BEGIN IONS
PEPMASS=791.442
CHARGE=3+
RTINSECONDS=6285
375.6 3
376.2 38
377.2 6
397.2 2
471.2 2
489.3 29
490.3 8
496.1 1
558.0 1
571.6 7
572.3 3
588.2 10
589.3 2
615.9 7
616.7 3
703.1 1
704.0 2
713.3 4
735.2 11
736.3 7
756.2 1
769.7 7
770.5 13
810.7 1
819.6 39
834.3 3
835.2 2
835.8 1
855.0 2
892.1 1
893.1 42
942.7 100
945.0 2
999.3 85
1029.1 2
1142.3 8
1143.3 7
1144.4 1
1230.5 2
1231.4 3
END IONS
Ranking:
1. (+229.16)-EGDATPDNIPADIVFVLK(+229.16) [fairly confident, 90%]
Mods: a TMT 6/10/11-plex tag on the N-terminus and a TMT 6/10/11-plex tag on K18 | Molecular formula: C102[13C]8H176N22[15N]2O33 | Calculated monoisotopic mass: 2371.3041 Da | Backbone bonds with an ion: 8 of 17 | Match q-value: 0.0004
Peak assignments: 942.7 (b16++); 999.3 (b17++); 893.1 (b15++); 819.6 (b14++); 376.2 (y1); 489.3 (y2); 735.2 (y4); 588.2 (y3); 1142.3 (b9); 490.3 (y2 iso1); 615.9 (y9++); 571.6 (b9++); 1143.3 (b9 iso1); 769.7 (b13++); 377.2 (y1 iso1); 713.3 (b12++); 834.3 (y5); 589.3 (y3 iso1); 1230.5 (y9); 703.1 (b5)

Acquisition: The analysed material came from Mus musculus. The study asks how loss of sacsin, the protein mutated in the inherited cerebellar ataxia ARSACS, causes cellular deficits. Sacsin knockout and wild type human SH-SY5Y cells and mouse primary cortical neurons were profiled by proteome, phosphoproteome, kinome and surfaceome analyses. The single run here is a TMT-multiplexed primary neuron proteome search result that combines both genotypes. For digestion, trypsin was used. These are CID spectra. The fragment scans are low resolution (about ±0.5 m/z).